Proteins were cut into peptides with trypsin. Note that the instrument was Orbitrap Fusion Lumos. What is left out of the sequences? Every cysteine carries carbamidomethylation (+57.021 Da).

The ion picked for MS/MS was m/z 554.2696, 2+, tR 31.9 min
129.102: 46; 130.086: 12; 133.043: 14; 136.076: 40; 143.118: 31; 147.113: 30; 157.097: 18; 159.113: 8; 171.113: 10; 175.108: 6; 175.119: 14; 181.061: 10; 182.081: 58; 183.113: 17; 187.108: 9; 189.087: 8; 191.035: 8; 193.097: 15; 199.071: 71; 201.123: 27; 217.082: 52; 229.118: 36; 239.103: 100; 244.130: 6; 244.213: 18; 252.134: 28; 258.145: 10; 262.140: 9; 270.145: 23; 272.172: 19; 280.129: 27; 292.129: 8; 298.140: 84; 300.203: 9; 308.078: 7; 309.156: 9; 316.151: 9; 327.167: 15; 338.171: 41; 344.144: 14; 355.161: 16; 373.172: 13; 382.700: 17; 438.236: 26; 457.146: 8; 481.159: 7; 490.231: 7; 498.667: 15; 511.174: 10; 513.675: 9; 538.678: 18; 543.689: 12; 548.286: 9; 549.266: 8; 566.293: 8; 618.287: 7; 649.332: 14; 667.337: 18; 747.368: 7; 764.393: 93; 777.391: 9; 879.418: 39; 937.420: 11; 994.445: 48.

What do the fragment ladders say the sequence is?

The precursor has m/z 554.2696 and charge 2+, which gives a neutral mass of 1106.525 Da.

Reading the y ions from the C-terminus, with water plus a proton (19.018) as the start:
y1 147.113: +128.095 = K
y3 438.236: +291.123 = possibly Q + Y (order not shown)
y4 566.293: +128.057 = Q
y5 667.337: +101.044 = T
y6 764.393: +97.056 = P
y7 879.418: +115.025 = D
y8 994.445: +115.027 = D
Delta (MH+ - last y): 113.09 = L/I

b series, read from the N-terminus, beginning at a proton (1.007):
b2 229.118: +228.111 = possibly D + L/I, or E + V, or M + P (order not shown)
b3 344.144: +115.026 = D

Putting the steps together: LDDPTQ[291.123 Da]K. This is not a full sequence. L = Leu or Ile.

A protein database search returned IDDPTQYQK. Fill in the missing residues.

291.123 Da is YQ, whose residues add up to 291.122.
Total: 1106.524 Da calculated, 1106.525 Da from the precursor.

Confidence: 99%
Assignments:
- 147.113: y1 +K
- 438.236: y3 +YQ
- 566.293: y4 +Q
- 667.337: y5 +T
- 764.393: y6 +P
- 382.700: y6^2+
- 879.418: y7 +D
- 994.445: y8 +D
- 229.118: b2 +ID
- 344.144: b3 +D
- 129.102: y1-H2O
- 130.086: y1-NH3
- 258.145: y2-NH3
- 548.286: y4-H2O
- 549.266: y4-NH3
- 649.332: y5-H2O
- 747.368: y6-NH3
- 201.123: a2
- 316.151: a3
- 309.156: internal-PTQ-H2O
- 327.167: internal-PTQ
- 490.231: internal-PTQY
- 618.287: internal-PTQYQ
- 136.076: immonium Y